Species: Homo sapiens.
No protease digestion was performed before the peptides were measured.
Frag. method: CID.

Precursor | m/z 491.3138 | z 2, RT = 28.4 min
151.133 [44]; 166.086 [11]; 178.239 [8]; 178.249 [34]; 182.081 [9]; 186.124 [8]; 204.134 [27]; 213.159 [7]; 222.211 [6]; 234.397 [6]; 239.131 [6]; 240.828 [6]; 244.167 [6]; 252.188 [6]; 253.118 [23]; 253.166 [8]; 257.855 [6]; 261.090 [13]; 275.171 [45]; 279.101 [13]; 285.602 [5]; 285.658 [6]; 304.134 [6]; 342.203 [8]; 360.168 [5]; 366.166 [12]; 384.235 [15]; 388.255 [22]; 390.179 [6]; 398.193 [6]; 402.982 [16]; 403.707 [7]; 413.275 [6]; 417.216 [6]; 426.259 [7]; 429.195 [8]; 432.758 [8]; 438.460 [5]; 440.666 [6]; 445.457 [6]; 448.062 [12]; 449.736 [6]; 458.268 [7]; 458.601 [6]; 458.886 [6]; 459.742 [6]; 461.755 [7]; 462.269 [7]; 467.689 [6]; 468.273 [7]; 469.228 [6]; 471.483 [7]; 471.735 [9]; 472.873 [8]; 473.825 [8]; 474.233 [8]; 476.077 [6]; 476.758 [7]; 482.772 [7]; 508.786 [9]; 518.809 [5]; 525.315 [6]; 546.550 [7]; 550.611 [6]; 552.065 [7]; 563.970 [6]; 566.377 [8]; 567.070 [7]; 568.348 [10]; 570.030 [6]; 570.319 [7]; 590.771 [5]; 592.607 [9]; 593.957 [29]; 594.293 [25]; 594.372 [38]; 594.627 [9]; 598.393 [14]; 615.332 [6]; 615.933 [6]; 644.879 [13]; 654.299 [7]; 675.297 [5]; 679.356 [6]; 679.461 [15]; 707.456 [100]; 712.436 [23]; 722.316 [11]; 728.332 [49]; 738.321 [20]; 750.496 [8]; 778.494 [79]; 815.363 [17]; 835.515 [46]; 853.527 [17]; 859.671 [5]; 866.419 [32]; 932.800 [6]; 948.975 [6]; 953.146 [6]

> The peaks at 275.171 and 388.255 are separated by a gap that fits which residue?
Gap of 113.084 observed, consistent with residue mass 113.084 for leucine or isoleucine (L/I).

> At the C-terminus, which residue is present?
K, that is, lysine.

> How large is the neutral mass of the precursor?
980.613 Da = 2 × (m/z − 1.00728).

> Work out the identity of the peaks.
204.134 (y2+ +GK), 275.171 (y3+ +A), 388.255 (y4+ +I), 598.393 (y6+ +PL), 712.436 (y7+ +N), 384.235 (b3+ +LRN), 594.372 (b5+ +PL), 707.456 (b6+ +I), 778.494 (b7+ +A), 835.515 (b8+ +G), 186.124 (y2-H2O+), 426.259 (y8-NH3++), 253.166 (b2-NH3+), 566.377 (a5+), 679.461 (a6+), 750.496 (a7+)

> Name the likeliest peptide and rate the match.
LRNPLIAGK
Certainty: almost certain, 99%